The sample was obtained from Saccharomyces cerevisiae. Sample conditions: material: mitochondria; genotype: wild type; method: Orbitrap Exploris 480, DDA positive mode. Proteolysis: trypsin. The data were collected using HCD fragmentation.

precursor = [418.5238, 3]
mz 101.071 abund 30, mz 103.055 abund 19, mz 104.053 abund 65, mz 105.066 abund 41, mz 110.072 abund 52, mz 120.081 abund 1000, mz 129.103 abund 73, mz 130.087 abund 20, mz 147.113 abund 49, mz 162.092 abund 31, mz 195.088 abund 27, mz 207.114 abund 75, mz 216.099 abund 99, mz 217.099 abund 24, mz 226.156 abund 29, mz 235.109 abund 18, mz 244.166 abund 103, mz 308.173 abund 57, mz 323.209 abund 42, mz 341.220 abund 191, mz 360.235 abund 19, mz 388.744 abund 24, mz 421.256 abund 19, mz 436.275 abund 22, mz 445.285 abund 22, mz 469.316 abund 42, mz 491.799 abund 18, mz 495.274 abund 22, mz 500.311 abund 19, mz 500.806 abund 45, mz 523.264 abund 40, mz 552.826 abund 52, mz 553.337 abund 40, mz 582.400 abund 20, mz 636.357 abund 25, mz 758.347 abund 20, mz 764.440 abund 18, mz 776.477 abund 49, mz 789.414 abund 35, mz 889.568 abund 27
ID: MDSMDLEREK
P(correct): 60%
Lower-ranked matches: n/a
Precursor neutral mass: 1252.550 Da
Matched peaks: y1 at 147.11, y6 at 789.41, y1-18 at 129.10, y1-17 at 130.09, immonium M at 104.05